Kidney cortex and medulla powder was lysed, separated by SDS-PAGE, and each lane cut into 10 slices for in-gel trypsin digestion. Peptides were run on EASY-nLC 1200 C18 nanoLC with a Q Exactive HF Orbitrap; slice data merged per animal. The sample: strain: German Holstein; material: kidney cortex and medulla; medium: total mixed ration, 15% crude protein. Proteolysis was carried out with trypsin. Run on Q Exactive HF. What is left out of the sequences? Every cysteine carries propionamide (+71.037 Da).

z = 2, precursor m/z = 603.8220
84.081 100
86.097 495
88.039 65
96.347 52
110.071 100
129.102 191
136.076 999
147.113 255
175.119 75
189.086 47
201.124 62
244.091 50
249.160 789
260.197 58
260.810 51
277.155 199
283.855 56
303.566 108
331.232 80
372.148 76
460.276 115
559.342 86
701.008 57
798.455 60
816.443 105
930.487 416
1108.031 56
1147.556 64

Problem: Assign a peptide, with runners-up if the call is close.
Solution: YLNEQVEAIK
Chance of being right: 0.99
Next best: -

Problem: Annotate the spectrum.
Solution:
y1	147.113
y2	260.197
y3	331.232
y4	460.276
y5	559.342
y7	816.443
y8	930.487
b2	277.155
y1-H2O	129.102
a2	249.160
int NE	244.091
int NEQ	372.148
imm(K-NH3)	84.081
imm(L/I)	86.097
imm(Y)	136.076

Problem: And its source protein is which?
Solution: Ferritin heavy chain (FTH1, O46414), residues 138 to 147 (other genes whose proteins hold it: 4).

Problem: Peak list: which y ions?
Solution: y1, y2, y3, y4, y5, y7 and y8.